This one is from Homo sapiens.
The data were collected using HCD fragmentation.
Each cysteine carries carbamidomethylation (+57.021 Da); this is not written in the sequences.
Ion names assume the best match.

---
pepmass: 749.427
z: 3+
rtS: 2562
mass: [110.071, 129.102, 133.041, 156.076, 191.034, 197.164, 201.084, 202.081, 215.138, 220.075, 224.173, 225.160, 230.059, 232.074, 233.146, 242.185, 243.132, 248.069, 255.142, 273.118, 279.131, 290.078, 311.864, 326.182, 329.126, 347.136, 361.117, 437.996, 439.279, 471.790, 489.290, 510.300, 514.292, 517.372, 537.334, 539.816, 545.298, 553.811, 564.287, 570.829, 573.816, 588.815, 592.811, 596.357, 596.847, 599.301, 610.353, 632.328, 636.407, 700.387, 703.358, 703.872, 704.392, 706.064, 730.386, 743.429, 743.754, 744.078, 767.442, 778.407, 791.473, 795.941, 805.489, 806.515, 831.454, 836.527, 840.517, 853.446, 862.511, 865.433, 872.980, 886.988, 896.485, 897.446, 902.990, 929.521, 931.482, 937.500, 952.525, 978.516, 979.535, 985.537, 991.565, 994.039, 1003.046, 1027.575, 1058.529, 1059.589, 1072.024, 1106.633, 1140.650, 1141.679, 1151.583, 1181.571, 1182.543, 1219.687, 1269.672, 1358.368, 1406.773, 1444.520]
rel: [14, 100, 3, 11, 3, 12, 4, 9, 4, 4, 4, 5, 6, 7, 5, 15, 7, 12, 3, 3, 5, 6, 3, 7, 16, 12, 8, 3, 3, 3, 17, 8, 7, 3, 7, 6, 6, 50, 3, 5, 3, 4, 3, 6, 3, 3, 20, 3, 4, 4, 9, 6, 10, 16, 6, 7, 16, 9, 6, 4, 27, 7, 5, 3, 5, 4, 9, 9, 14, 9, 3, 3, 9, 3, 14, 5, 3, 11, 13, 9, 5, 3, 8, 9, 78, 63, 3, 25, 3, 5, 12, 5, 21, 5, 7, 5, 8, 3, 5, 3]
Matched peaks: 703.36 (y7), 831.45 (y8 +K), 1027.58 (y10 +PV), 514.29 (y10^2), 1140.65 (y11 +I), 570.83 (y11^2), 1406.77 (y13 +HE), 795.94 (y15^2 +AL), 853.45 (y16^2 +D), 902.99 (y17^2 +V), 952.53 (y18^2 +V), 1003.05 (y19^2 +T), 1059.59 (y20^2 +I), 242.19 (b2 +KI), 840.52 (b8), 489.29 (b9^2 +H), 553.81 (b10^2 +E), 1219.69 (b11 +I), 610.35 (b11^2), 243.13 (y2-H2O), 994.04 (y19-H2O^2), 224.17 (b2-H2O), 225.16 (b2-NH3), 545.30 (b10-NH3^2), 743.43 (parent-H2O^3), 743.75 (parent-NH3^3), 201.08 (int AE), 215.14 (int IT), 110.07 (imm(H))
Sequences that fit: {"KITVVDALHEIPVKKGEGAEL": 0.99}
Cleavages seen: 12 of 20
From protein: Insulin-like growth factor-binding protein 7 (IGFBP7, Q16270)
Protein's organism: Homo sapiens
Precursor neutral mass: 2245.259 Da